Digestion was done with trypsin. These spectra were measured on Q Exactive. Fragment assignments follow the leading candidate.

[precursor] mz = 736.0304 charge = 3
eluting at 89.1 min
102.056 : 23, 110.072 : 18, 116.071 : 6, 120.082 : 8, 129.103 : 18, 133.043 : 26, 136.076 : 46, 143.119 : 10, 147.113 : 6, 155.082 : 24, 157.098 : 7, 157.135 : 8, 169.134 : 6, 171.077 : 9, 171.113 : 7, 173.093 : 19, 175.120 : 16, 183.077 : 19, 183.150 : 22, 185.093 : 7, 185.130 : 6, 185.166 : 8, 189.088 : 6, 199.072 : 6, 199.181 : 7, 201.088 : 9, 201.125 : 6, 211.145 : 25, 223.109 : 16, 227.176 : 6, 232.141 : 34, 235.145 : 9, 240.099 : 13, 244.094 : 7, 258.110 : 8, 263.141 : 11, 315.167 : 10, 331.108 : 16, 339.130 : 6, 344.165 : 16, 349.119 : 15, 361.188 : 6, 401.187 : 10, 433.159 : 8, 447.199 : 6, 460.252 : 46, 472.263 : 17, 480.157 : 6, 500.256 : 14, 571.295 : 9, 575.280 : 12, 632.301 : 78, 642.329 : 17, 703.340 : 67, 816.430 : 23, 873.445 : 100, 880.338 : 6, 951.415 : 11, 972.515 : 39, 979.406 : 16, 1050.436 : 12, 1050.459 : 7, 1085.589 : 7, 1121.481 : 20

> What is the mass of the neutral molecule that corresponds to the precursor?
Taking the proton mass 1.00728 off the m/z and then multiplying by 3 gives 2205.069 Da.

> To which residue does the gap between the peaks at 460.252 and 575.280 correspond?
Observed 115.028, residue mass 115.027, matched to aspartate (D).

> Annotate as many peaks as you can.
102.056 (imm(E)); 129.103 (internal GV-CO); 133.043 (imm(C(cam))); 143.119 (internal VA-CO); 157.098 (internal GV); 157.135 (internal AI-CO); 171.077 (b2-H2O); 171.113 (internal VA); 175.120 (y1); 185.130 (internal AI); 189.088 (b2); 232.141 (y2); 244.094 (internal AGD); 331.108 (b3-H2O); 344.165 (internal PVM[Oxidation]); 349.119 (b3); 361.188 (y3); 401.187 (internal PVM[Oxidation]G); 460.252 (y4); 480.157 (b4); 500.256 (internal PVM[Oxidation]GV); 571.295 (internal PVM[Oxidation]GVA); 575.280 (y5); 632.301 (y6); 703.340 (y7); 816.430 (y8); 873.445 (y9); 880.338 (b8); 951.415 (a9); 972.515 (y10); 979.406 (b9); 1050.436 (b10); 1085.589 (y11); 1121.481 (b11)

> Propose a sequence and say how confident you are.
STC[Carbamidomethyl]MPVM[Oxidation]GVAAIVGLAGDVEGR [0.95]

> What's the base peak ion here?
The m/z 873.445 peak is y9, meaning the last 9 residues (GLAGDVEGR), charge 1+.

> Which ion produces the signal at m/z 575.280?
You are looking at y5 at m/z 575.280, which corresponds to the last 5 residues (DVEGR), charge 1+.

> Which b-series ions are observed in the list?
b2, b3, b4, b8, b9, b10 and b11.